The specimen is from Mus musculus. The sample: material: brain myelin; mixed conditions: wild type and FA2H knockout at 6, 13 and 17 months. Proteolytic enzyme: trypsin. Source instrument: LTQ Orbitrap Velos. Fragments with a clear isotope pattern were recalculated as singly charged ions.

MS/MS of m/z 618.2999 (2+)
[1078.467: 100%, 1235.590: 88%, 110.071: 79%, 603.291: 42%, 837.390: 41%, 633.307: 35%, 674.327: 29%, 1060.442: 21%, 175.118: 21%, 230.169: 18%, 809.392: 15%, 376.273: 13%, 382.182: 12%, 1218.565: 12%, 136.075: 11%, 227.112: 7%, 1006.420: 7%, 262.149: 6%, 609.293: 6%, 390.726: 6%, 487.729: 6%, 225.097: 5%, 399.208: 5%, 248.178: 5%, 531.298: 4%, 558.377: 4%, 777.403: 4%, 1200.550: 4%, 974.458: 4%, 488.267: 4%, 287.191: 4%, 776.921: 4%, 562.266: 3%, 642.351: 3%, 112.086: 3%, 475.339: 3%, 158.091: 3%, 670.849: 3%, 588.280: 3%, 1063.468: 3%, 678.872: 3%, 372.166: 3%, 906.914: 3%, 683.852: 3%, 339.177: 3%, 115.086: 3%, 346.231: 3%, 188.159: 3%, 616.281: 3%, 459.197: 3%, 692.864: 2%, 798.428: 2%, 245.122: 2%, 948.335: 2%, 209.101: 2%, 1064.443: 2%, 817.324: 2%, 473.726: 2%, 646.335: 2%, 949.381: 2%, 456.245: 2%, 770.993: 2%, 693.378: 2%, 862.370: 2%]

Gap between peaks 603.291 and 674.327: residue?
Observed difference: 71.036. Matching residue: alanine (A). Residue mass: 71.037.

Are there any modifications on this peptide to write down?
Yes, this peptide has a TMT 6/10/11-plex tag on the N-terminus.

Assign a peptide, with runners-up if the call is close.
- [TMT6plex]-GSNDAYHSR (secure)

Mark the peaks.
110.071	imm H
112.086	imm R-17
136.075	imm Y
158.091	y1-17
175.118	y1
225.097	int. HS
230.169	cleaved tag
245.122	y2-17
262.149	y2
287.191	b1
346.231	a2
372.166	int. AYH
382.182	y3-17
399.208	y3
459.197	int. AYHS
487.729	b7(2+)
488.267	b3
562.266	y4
603.291	b4
609.293	precursor-18(2+)
616.281	y5-17
633.307	y5
646.335	a5
674.327	b5
809.392	a6
837.390	b6
862.370	y7
974.458	b7
1235.590	precursor